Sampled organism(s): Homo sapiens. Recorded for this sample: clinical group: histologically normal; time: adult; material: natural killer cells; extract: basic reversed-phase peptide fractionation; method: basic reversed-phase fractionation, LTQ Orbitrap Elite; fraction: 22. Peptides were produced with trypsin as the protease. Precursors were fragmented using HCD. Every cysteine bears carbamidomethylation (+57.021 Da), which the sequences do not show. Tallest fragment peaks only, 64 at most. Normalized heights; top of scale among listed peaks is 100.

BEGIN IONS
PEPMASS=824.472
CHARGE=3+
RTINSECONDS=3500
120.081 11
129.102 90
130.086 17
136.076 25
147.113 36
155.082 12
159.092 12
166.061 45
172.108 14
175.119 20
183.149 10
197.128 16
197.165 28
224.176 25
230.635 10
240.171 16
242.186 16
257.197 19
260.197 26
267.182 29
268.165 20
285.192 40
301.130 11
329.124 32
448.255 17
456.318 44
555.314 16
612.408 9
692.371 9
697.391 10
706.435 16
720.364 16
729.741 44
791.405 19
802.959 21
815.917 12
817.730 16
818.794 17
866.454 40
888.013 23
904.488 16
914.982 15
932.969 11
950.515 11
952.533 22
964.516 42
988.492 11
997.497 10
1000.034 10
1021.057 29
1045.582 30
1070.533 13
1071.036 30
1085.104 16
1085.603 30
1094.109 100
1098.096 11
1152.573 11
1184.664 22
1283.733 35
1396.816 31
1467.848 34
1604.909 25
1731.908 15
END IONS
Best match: [+43.0058]-KLPSVEGLHAIVVSDRDGVPVIK (99%)
Formula: C110H187N31O33
Theoretical neutral mass: 2470.3908 Da
Stretches of unproven order: S4-V5, G7-L8, S14-D17, G18-V19, P20-V21
Matched peaks:
mz,ion
129.102,y_1-H2O
130.086,y_1-NH3
147.113,y_1
172.108,b_1
197.128,internal VP
242.186,y_2-H2O
257.197,a_2
260.197,y_2
267.182,b_2-H2O
268.165,b_2-NH3
285.192,b_2
456.318,y_4
612.408,y_6
697.391,b_6
729.741,y_21 3+
802.959,y_15 2+
818.794,p-NH3 3+
888.013,y_17 2+
952.533,y_18 2+
1000.034,b_19-NH3 2+
1045.582,y_20 2+
1085.104,y_21-H2O 2+
1085.603,y_10
1094.109,y_21 2+
1098.096,b_21-NH3 2+
1184.664,y_11
1283.733,y_12
1396.816,y_13
1467.848,y_14
1604.909,y_15